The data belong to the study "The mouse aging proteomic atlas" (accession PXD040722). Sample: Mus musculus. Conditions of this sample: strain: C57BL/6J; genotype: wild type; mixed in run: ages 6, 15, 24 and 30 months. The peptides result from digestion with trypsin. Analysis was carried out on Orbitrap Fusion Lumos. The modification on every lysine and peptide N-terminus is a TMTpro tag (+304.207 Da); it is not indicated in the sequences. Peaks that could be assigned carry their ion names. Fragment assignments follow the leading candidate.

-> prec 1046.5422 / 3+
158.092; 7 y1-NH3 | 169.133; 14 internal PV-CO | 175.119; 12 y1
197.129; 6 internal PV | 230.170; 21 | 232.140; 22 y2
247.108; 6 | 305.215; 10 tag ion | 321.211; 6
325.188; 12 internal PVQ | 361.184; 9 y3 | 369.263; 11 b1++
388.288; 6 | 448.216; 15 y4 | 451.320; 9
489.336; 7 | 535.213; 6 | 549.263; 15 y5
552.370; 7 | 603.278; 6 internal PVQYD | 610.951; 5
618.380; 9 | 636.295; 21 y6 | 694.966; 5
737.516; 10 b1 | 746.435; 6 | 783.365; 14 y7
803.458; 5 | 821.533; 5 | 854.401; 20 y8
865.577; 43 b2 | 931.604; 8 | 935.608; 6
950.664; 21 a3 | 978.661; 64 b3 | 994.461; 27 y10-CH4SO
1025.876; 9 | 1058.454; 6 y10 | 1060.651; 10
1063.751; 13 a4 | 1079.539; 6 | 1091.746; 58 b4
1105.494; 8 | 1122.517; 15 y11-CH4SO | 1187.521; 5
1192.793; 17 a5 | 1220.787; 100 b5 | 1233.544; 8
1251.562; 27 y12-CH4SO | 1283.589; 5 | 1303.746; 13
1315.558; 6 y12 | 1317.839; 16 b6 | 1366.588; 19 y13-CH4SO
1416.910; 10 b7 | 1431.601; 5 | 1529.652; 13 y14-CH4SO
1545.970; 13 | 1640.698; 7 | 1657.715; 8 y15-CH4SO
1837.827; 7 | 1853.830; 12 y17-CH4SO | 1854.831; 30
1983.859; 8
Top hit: KQLIEPVQYDEQGM(+15.99)AFSTSEGR
Probability correct: 99%
Formula: C124[13C]14H219N31[15N]4O45S
Theoretical neutral mass: 3136.5996 Da
Error: +1.6 ppm
Bond coverage: 17 of 21
Measured neutral mass: 3136.605 Da